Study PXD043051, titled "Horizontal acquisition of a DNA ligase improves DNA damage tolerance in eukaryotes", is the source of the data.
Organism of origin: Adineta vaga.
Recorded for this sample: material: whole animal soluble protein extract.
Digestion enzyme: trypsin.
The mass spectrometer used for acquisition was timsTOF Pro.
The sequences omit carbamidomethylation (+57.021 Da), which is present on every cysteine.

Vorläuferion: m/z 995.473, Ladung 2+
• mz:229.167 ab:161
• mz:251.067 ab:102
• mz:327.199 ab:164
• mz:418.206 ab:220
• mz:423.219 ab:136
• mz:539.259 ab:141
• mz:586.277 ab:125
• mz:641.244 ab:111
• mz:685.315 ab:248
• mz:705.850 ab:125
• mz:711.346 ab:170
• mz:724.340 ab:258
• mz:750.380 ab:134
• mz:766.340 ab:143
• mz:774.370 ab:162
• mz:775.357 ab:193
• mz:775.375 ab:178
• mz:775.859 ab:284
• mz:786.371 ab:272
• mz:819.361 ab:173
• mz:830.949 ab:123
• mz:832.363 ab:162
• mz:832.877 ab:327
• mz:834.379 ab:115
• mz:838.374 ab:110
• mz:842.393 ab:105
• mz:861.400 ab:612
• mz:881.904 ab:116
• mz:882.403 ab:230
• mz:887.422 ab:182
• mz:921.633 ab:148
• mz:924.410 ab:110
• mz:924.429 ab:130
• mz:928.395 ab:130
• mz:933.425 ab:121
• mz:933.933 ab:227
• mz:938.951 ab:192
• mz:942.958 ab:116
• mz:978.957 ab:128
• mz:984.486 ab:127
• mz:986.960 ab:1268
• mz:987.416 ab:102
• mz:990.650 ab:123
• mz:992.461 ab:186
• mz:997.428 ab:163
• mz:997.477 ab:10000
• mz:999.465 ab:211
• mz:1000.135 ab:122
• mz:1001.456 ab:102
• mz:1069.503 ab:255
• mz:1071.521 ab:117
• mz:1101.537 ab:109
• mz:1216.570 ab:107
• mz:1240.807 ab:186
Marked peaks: b3 at 327.199; y3 at 418.206; y12++ at 724.340; y13-NH3++ at 766.340; y6 at 774.370; y14++ at 832.363; b15-NH3++ at 842.393; y7 at 861.400; y15++ at 881.904; y15++ M+1 at 882.403; p-NH3++ at 986.960; b9 at 992.461; y9 at 1069.503; b11 at 1216.570
Peptide: NLVDTSQYAHSNEIQDR
Assignment confidence: confident
Competing matches: n/a
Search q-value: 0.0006